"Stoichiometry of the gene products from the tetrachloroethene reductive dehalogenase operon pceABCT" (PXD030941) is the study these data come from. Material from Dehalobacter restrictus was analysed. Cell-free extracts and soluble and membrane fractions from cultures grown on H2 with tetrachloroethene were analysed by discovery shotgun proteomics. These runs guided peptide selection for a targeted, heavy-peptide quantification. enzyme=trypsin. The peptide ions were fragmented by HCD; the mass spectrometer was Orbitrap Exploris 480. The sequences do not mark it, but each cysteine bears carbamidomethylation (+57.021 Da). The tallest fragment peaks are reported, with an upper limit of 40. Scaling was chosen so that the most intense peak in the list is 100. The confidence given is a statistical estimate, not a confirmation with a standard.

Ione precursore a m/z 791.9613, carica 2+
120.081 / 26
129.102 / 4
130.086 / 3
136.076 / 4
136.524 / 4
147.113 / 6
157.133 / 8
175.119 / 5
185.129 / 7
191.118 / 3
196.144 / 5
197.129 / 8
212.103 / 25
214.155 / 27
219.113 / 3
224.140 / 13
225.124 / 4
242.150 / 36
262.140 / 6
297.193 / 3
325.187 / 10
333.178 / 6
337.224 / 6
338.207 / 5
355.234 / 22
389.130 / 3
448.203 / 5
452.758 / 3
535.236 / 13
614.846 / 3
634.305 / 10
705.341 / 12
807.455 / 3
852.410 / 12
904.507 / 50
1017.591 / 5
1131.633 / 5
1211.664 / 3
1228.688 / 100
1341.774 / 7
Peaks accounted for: 120.081 [imm(F)], 175.119 [y1], 212.103 [int. PN], 214.155 [a2], 224.140 [b2-18], 225.124 [b2-17], 242.150 [b2], 325.187 [int. IPN], 337.224 [b3-18], 338.207 [b3-17], 355.234 [b3], 452.758 [y7^2], 614.846 [y10^2], 807.455 [y6], 904.507 [y7], 1017.591 [y8], 1131.633 [y9], 1211.664 [y10-17], 1228.688 [y10], 1341.774 [y11]
Likeliest peptide: QLIPNIPFQMLIR
How sure: secure
Mods: none
Theoretical neutral mass: 1581.9065 Da
Explained intensity: 74%
Bonds covered: 7 of 12
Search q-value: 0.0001
Source protein: Pyruvate carboxylase (GQ588_04750, A0A857DFD8)
Location: 599-611
Species: Dehalobacter restrictus